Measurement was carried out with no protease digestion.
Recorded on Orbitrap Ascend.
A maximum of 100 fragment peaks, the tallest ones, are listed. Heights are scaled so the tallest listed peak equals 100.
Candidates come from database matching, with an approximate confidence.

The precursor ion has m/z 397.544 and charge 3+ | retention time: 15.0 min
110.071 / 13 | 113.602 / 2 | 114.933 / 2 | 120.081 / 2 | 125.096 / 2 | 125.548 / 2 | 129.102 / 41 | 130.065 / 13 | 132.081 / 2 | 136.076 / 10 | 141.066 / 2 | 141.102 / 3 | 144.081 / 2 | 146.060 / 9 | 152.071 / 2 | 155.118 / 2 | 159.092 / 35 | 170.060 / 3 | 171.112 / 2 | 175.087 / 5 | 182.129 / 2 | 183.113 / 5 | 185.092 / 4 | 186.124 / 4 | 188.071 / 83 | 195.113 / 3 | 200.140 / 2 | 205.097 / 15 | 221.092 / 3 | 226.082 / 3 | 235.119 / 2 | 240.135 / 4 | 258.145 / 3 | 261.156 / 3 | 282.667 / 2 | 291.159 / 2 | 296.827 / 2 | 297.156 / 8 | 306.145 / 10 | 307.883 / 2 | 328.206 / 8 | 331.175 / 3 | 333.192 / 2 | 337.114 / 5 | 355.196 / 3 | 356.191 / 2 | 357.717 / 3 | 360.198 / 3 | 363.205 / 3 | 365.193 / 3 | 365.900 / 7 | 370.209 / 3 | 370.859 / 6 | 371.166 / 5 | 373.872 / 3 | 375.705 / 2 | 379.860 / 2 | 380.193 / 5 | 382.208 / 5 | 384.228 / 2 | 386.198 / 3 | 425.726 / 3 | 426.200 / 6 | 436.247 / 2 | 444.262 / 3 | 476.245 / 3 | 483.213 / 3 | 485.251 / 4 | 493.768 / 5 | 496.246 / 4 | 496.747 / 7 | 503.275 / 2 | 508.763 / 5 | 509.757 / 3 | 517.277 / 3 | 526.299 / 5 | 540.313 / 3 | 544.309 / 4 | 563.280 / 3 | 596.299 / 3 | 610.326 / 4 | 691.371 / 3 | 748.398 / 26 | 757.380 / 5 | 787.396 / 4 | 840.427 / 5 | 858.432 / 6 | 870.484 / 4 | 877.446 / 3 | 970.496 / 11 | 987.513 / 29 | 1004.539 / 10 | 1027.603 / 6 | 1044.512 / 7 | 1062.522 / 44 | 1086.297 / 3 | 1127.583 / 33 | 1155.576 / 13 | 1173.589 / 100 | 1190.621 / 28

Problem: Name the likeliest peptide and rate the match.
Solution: KANEGKKETW
Confidence: confident

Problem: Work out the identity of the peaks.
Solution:
  1062.522 y_9
  159.092 imm. W
  1190.621 prec
  748.398 y_6
  205.097 y_1
  306.145 y_2
  297.156 b_3-NH3
  1044.512 y_9-H2O
  426.200 b_4-NH3
  493.768 b_9^2+
  183.113 b_2-NH3
  610.326 b_6-H2O
  485.251 b_9-NH3^2+
  496.246 y_8^2+
  877.446 y_7
  563.280 y_4
  691.371 y_5
  370.209 b_7-NH3^2+
  182.129 b_2-H2O
  200.140 b_2